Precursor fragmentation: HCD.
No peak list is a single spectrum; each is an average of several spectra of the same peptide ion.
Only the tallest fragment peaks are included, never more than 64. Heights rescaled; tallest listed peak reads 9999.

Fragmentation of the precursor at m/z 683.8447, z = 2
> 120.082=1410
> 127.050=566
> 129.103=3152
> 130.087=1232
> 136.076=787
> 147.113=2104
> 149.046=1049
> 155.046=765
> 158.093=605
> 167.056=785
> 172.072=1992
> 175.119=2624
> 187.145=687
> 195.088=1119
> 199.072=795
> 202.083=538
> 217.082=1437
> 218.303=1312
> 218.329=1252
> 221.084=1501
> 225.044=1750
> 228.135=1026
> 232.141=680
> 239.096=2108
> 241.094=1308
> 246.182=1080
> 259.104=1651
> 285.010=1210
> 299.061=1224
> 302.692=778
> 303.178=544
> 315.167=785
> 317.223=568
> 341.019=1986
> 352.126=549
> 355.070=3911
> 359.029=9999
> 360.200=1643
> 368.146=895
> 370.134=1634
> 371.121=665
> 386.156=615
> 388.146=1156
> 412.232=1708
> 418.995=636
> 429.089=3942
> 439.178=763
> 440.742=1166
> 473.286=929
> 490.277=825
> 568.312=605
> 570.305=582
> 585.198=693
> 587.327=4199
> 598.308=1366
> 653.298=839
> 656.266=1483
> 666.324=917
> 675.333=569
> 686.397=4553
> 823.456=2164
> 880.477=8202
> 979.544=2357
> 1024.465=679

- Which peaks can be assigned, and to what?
  175.12: y1
232.14: y2
303.18: y3
360.20: y4
473.29: y5
587.33: y6
686.40: y7
823.46: y8
412.23: y8++
880.48: y9
440.74: y9++
979.54: y10
490.28: y10++
598.31: y12++
172.07: b2
259.10: b3
388.15: b4
158.09: y1-NH3
570.31: y6-NH3
155.05: b2-NH3
241.09: b3-H2O
370.13: b4-H2O
371.12: b4-NH3
675.33: precursor-NH3++
195.09: int. GH
199.07: int. SE-H2O
202.08: int. NS
217.08: int. SE
228.14: int. NL

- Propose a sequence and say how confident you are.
  #1 GNSEVGHVNLGAGR - 0.99